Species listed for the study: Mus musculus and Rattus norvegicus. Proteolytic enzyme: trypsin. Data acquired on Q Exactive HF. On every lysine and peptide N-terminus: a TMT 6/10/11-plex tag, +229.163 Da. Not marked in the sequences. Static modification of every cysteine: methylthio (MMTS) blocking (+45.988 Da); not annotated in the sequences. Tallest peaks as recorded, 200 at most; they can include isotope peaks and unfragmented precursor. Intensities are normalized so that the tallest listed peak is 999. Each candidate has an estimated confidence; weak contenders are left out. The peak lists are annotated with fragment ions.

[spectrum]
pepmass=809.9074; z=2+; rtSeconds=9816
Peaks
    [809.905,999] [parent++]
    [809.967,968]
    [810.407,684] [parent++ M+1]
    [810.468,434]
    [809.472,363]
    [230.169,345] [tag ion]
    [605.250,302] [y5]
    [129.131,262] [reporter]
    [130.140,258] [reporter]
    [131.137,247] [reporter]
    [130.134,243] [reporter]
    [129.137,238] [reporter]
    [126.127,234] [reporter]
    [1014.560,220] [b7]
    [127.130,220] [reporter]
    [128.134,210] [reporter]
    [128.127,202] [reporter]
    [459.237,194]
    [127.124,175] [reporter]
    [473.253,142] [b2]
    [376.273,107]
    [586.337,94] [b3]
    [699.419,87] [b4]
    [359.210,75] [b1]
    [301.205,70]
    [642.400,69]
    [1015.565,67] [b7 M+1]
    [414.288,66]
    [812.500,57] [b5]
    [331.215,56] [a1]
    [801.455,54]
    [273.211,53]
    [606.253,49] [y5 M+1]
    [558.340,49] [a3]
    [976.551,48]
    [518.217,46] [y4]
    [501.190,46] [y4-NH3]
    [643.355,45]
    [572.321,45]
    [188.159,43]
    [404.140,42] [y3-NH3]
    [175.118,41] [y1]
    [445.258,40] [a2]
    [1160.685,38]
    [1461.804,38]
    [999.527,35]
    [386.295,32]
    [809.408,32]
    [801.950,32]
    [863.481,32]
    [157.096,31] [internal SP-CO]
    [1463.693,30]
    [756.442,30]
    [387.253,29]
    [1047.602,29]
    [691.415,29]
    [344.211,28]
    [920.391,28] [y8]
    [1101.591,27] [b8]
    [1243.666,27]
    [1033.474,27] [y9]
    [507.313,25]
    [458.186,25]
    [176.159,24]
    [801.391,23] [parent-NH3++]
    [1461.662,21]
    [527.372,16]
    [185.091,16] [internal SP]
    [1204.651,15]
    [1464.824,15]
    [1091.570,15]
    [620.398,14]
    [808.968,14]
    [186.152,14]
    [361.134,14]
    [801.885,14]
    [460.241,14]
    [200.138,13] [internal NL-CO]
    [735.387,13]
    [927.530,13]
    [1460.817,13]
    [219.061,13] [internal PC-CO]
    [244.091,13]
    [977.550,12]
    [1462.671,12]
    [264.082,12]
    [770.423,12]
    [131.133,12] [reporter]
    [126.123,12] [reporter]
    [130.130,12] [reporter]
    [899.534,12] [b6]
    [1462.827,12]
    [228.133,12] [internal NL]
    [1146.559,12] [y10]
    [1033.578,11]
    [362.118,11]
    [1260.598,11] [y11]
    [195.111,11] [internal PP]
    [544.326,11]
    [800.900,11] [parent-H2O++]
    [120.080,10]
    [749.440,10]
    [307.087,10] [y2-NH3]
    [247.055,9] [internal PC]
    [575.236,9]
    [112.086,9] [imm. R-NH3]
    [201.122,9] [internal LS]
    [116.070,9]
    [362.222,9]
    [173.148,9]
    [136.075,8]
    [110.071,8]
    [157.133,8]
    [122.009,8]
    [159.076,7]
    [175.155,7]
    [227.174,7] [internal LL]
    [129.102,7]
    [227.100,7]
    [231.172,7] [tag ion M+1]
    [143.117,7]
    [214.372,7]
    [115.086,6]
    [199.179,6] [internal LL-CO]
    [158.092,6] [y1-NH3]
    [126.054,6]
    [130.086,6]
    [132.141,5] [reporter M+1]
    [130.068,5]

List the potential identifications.
ENLLLSDSPPCR
Probability correct: 99%
Other possibilities: none found

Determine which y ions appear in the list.
y1, y4, y5, y8, y9, y10 and y11.

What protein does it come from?
Rho-associated protein kinase 2 (Rock2, P70336, Mus musculus), residues 418 to 429 (other genes whose proteins hold it: 1).